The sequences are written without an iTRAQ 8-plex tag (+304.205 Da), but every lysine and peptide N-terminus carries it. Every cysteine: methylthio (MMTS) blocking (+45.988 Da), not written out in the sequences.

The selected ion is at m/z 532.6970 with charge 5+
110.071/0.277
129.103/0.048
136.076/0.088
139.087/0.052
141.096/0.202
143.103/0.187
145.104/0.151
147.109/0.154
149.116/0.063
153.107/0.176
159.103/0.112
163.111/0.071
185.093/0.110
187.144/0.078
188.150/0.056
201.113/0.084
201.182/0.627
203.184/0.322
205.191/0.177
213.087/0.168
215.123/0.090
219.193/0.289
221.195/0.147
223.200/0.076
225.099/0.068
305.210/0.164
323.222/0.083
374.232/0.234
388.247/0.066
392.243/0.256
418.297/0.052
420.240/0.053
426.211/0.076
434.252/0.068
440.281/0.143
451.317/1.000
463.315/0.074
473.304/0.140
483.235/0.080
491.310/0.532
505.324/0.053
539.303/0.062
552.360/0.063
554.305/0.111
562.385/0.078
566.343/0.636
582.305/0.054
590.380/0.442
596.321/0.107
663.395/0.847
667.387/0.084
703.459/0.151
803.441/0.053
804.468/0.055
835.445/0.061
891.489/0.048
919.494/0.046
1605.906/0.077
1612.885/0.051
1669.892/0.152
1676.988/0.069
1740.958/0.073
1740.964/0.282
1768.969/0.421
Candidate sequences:
* SVVLM[+15.9949]SHLGRPDGVPMPDK	98%
Modified residues: oxidation on M5 | Formula: C102[13C]14H195N31[15N]2O33S2 | Intensity explained: 55% | Bonds covered: 10 of 18 | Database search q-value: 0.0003 | Protein: Phosphoglycerate kinase 1 (PGK1, P00558) | Protein positions: 57-75 | Species: Homo sapiens | Precursor neutral mass: 2658.449 Da | Order not fixed by the main ion series: M5-D12, P15-M16
Annotation: 110.071 is imm(H), 185.093 is internal-PD-CO, 213.087 is internal-PD, 225.099 is internal-SH, 305.210 is intact tag, 392.243 is b1, 426.211 is internal-GRPD, 451.317 is y1, 463.315 is a2, 473.304 is b2-H2O, 491.310 is b2, 562.385 is a3, 566.343 is y2, 590.380 is b3, 663.395 is y3, 703.459 is b4, 835.445 is b13^2, 891.489 is y5, 1612.885 is b12, 1669.892 is b13, 1740.964 is a14, 1768.969 is b14

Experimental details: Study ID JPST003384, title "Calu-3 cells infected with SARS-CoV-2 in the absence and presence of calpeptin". The analysed material came from Homo sapiens. Conditions of this sample: strain: Calu-3; material: cells. The sample was digested using trypsin. Data were collected on TripleTOF 5600.